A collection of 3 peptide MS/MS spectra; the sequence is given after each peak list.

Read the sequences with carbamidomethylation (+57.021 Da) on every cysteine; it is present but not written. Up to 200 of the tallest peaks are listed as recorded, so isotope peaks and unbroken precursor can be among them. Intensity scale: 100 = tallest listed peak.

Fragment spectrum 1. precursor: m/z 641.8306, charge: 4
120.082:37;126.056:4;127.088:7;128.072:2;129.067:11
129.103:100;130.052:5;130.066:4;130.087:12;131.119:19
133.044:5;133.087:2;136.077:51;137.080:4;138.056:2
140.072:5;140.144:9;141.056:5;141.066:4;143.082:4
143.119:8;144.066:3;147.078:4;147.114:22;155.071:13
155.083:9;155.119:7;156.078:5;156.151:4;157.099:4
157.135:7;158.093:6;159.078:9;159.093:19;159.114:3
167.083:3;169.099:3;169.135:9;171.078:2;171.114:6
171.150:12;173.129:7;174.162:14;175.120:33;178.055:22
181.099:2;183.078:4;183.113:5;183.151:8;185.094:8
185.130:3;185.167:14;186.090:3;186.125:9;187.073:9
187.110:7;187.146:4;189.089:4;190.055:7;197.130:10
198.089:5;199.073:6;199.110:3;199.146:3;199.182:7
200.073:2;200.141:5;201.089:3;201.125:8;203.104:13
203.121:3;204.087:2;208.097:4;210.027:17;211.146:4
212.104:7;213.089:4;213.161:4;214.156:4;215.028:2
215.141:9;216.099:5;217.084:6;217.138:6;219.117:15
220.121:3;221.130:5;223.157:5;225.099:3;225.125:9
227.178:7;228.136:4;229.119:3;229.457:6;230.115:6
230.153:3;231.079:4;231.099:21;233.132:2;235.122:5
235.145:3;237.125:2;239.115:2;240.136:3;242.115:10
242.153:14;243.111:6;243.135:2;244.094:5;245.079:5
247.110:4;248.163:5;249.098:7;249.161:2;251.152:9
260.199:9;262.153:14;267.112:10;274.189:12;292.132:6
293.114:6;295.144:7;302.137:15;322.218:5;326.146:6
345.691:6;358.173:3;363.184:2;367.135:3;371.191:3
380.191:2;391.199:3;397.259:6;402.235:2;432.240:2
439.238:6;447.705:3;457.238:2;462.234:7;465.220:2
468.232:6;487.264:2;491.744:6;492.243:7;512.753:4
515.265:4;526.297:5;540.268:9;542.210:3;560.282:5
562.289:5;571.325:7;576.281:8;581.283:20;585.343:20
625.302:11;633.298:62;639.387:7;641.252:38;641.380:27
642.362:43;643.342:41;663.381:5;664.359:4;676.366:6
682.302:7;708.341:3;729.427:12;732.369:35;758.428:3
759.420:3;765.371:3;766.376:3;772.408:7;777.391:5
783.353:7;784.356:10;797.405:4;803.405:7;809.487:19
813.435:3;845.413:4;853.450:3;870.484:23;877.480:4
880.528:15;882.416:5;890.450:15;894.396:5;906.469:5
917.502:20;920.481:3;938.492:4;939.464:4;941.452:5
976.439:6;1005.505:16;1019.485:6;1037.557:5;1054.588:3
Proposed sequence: LQGEM(ox)AHIQVGQM(ox)TQAGLLEHLK
Chance of being right: 0.90
Molecular formula: C109H182N32O35S2 | Theoretical neutral mass: 2563.2887 Da | Share of listed intensity explained: 14% | Order not shown by the fragments: L1-Q2, G3-H7, I8-Q9, G11-Q15, G17-L18
Fragment annotation:
129.103 y1-H2O
130.087 y1-NH3
147.114 y1
214.156 a2
225.125 b2-NH3
242.153 b2
260.199 y2
397.259 y3
512.753 b9++
526.297 y4
562.289 b10++
639.387 y5
783.353 b7
809.487 y7
880.528 y8

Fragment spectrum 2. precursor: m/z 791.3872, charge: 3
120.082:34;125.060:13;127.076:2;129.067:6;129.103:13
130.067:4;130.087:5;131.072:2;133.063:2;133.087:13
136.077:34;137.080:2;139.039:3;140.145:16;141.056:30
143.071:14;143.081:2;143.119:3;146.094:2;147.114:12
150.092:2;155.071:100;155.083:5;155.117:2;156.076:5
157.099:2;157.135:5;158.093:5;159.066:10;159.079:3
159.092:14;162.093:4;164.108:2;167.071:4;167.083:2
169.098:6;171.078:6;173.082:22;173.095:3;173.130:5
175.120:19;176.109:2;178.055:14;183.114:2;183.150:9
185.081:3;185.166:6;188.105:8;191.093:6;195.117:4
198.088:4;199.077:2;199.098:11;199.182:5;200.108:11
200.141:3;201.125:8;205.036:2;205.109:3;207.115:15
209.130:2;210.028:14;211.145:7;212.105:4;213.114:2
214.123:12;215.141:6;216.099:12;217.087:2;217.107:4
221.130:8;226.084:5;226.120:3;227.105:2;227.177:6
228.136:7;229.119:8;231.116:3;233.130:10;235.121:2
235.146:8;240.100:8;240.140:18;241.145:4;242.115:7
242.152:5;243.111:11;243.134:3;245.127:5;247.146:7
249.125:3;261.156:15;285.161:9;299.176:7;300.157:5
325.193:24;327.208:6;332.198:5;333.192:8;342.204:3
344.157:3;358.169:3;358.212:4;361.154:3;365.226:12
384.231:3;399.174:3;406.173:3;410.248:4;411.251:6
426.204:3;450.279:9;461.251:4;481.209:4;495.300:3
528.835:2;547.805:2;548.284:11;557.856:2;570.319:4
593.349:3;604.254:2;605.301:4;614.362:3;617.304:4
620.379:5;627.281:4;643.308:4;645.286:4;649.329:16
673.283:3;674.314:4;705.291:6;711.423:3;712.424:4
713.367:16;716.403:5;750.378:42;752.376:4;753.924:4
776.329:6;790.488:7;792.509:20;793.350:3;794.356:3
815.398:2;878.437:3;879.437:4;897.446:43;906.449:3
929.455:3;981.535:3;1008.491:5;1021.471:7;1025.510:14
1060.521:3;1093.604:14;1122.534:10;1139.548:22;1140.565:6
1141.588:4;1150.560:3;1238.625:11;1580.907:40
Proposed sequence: NTYNQTALDIVNQFTTSQASR
Chance of being right: 0.99
Molecular formula: C100H158N30O37 | Theoretical neutral mass: 2371.1404 Da | Share of listed intensity explained: 27% | Order not shown by the fragments: N1-T2, Y3-A7, A19-S20
Fragment annotation:
120.082 imm F
136.077 imm Y
137.080 imm Y isotope
158.093 y1-NH3
175.120 y1
188.105 a2
198.088 b2-H2O
199.077 b2-NH3
216.099 b2
245.127 y2-NH3
300.157 int(ALD)
333.192 y3
342.204 int(LDI)
344.157 int(NQT)
361.154 b3-H2O
406.173 int(YNQ)
461.251 y4
548.284 y5
649.329 y6
705.291 b6-NH3
750.378 y7
776.329 b7-NH3
793.350 b7
879.437 y8-H2O
897.446 y8
906.449 b8
1008.491 y9-NH3
1021.471 b9
1025.510 y9
1122.534 y10-NH3
1139.548 y10
1238.625 y11

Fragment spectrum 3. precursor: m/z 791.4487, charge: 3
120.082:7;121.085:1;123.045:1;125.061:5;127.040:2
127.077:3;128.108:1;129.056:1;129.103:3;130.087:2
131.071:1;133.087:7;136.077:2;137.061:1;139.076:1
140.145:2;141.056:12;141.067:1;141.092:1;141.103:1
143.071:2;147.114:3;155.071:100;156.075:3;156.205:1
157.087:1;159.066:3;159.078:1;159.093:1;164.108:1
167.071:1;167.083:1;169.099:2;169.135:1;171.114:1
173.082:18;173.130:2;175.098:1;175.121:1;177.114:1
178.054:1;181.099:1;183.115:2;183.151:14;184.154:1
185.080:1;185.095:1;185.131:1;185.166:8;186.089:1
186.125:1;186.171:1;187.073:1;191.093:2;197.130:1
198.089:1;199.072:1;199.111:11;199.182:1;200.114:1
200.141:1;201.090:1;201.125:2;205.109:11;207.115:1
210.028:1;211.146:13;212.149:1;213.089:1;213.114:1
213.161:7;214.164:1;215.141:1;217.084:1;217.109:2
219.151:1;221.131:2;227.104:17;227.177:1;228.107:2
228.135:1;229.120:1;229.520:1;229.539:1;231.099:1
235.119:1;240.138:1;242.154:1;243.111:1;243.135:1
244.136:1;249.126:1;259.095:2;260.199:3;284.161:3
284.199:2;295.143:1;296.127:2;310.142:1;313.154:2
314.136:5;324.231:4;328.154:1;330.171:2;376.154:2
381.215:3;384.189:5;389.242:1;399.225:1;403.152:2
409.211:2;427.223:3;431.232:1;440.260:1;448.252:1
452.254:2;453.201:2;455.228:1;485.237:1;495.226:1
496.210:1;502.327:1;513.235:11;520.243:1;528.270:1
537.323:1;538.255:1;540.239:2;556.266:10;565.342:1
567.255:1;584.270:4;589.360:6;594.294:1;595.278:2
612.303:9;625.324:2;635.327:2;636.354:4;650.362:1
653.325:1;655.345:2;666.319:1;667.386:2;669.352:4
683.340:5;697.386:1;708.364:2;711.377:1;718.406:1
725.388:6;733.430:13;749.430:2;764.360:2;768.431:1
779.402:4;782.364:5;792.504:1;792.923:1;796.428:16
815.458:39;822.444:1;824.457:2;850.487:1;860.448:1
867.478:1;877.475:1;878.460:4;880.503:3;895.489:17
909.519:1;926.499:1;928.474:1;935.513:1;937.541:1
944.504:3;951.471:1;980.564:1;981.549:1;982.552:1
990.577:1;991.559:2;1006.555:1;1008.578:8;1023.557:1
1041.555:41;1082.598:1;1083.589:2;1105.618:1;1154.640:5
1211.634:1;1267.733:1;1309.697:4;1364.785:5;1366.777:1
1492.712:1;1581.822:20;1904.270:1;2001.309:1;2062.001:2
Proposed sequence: VIAPTNAEVLPILPEPESLELK
Chance of being right: 0.99
Molecular formula: C109H182N24O34 | Theoretical neutral mass: 2371.3250 Da | Share of listed intensity explained: 38% | Order not shown by the fragments: V1-I2, P4-A7
Fragment annotation:
129.103 y1-H2O
130.087 y1-NH3
147.114 y1
185.166 a2
186.171 a2 isotope
213.161 b2
214.164 b2 isotope
260.199 y2
284.199 b3
295.143 int(PTN-H2O)
296.127 int(PES-H2O)
313.154 int(PTN)
314.136 int(PES)
324.231 int(LPI)
330.171 int(ESL)
384.189 int(APTN)
389.242 y3
399.225 y7-H2O++
427.223 int(PESL)
453.201 int(PEPE)
502.327 y4
513.235 int(PTNAE)
556.266 int(PESLE)
589.360 y5
612.303 int(PTNAEV)
650.362 b7-NH3
667.386 b7
669.352 int(PESLEL)
718.406 y6
768.431 a8
779.402 b8-NH3
796.428 b8
815.458 y7
877.475 b9-H2O
878.460 b9-NH3
880.503 y16-NH3++
895.489 b9
926.499 y8-H2O
944.504 y8
990.577 b10-H2O
991.559 b10-NH3
1008.578 b10
1023.557 y9-H2O
1041.555 y9
1154.640 y10
1267.733 y11
1364.785 y12

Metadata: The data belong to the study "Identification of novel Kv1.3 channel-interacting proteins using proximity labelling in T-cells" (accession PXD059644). The specimen is from Homo sapiens. Proximity-labelling proteomics to find proteins interacting with the Kv1.3 potassium channel in Jurkat T cells. TurboID was fused to the N or C terminus of Kv1.3, or to a C-terminal fusion lacking the PDZ-binding motif, and stably expressed. Biotinylated proteins (streptavidin pull-down) and whole-cell proteomes were compared with untransduced control cells (n=3 per group). Proteins were subjected to digestion with trypsin. The mass spectrometer was Q Exactive. Charge deconvolution was applied to those fragments whose charge was readable.